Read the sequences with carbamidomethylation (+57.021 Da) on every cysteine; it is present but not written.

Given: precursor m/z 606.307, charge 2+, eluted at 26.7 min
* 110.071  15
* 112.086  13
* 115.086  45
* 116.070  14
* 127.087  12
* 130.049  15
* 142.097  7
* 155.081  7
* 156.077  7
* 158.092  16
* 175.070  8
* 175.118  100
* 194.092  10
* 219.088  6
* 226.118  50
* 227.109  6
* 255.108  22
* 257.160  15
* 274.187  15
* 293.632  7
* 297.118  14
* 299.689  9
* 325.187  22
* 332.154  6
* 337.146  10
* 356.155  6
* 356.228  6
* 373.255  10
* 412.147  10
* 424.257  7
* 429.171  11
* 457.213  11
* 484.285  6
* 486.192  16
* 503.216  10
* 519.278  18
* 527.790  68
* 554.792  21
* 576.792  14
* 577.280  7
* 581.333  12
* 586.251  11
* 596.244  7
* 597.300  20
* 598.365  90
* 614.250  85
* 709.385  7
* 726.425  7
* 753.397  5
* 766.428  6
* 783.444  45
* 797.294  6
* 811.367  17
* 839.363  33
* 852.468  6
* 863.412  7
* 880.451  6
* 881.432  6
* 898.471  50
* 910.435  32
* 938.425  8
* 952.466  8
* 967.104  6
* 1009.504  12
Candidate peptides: {"(ac)-DRDGQPQVVR": "99%"}
Formula: C49H82N18O18 | Theoretical neutral mass: 1210.6054 Da | From protein: Tenascin-X (TNXB, P22105) | Organism: Homo sapiens | Neutral mass: 1210.599 Da | Order not shown by the fragments: none
Identified fragments: 175.118 = y1, 274.187 = y2, 373.255 = y3, 598.365 = y5, 299.689 = y5^2, 726.425 = y6, 783.444 = y7, 898.471 = y8, 527.790 = y9^2, 429.171 = b3, 486.192 = b4, 614.250 = b5, 356.155 = b6^2, 839.363 = b7, 938.425 = b8, 158.092 = y1-17, 257.160 = y2-17, 356.228 = y3-17, 484.285 = y4-17, 581.333 = y5-17, 519.278 = y9-17^2, 297.118 = b2-17, 412.147 = b3-17, 596.244 = b5-18, 130.049 = a1, 811.367 = a7, 910.435 = a8, 597.300 = p-18^2, 226.118 = internal QP, 325.187 = internal PQV, 424.257 = internal PQVV, 457.213 = internal RDGQ, 112.086 = immonium R-17

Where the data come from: The sample is from Homo sapiens. Proteolysis was carried out with trypsin. Fragmentation by HCD.